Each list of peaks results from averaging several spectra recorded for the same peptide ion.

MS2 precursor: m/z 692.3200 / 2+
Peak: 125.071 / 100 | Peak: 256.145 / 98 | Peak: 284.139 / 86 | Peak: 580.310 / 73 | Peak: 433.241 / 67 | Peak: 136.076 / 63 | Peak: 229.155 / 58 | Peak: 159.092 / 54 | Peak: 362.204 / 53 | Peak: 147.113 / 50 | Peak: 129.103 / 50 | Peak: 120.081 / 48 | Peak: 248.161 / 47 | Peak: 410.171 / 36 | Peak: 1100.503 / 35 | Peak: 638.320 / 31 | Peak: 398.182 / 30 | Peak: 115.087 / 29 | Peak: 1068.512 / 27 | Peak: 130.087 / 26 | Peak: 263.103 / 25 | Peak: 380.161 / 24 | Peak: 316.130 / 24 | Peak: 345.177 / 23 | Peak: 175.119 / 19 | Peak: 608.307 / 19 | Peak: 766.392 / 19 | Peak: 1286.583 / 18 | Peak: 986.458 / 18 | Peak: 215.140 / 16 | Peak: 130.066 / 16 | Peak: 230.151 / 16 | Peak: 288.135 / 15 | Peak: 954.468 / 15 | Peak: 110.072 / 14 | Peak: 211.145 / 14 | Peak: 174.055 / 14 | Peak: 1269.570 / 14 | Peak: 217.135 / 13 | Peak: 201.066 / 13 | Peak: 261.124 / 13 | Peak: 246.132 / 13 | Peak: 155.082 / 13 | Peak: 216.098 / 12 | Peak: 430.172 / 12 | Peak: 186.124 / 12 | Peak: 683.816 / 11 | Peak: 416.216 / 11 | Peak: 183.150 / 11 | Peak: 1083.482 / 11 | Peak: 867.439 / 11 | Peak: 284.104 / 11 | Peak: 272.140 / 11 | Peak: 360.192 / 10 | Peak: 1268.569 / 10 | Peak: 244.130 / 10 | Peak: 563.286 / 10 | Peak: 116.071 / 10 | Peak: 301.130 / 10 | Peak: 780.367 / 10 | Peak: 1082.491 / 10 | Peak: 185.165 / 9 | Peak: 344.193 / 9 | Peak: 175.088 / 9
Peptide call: PWNSTW[+31.9898]FANTK - more likely than not or PW[+31.9898]NSTWFANTK - less likely
Same sequence; the site is what is uncertain.
Protein match: Small ribosomal subunit protein uS3 (rpsC, P0A7V3); Protein positions: 17-27; Taxon: Escherichia coli
Explained peaks (top candidate): 256.145 -> a2, 284.139 -> b2, 580.310 -> y5, 433.241 -> y4, 159.092 -> imm. W, 362.204 -> y3, 147.113 -> y1, 129.103 -> y1-H2O, 120.081 -> imm. F, 248.161 -> y2, 1100.503 -> y9, 398.182 -> b3, 130.087 -> y1-NH3, 345.177 -> y3-NH3, 1286.583 -> y10, 986.458 -> y8, 230.151 -> y2-H2O, 1269.570 -> y10-H2O isotope, 216.098 -> internal NT, 416.216 -> y4-NH3, 1083.482 -> y9-NH3, 1268.569 -> y10-H2O, 563.286 -> y5-NH3, 301.130 -> internal WN, 780.367 -> y6-H2O, 1082.491 -> y9-H2O, 344.193 -> y3-H2O

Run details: The specimen is from Escherichia coli. Fragmentation was done with HCD.